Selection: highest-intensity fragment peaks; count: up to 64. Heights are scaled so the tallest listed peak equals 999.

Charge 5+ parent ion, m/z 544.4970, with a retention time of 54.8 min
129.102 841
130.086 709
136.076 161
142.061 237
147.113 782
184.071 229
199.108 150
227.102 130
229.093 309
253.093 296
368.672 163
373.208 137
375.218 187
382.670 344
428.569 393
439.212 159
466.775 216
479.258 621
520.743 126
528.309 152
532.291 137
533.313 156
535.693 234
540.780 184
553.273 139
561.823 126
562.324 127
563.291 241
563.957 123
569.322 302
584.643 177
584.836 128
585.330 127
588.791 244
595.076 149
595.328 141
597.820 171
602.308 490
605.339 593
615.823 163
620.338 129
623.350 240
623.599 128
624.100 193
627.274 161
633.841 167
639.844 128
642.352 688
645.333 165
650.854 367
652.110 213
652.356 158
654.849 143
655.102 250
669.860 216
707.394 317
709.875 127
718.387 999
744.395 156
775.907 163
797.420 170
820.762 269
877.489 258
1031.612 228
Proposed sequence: unknown
Observed mass: 2717.449 Da

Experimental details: Species: Trichoplusia ni. The sample: strain: High Five cells; material: purified recombinant human UBR4/KCMF1/CALM1 complex with copurified insect proteins; extract: HisTrap affinity and size-exclusion purification. The peptides result from digestion with trypsin. Fragmentation was carried out by HCD, with Orbitrap Exploris 480 as the instrument.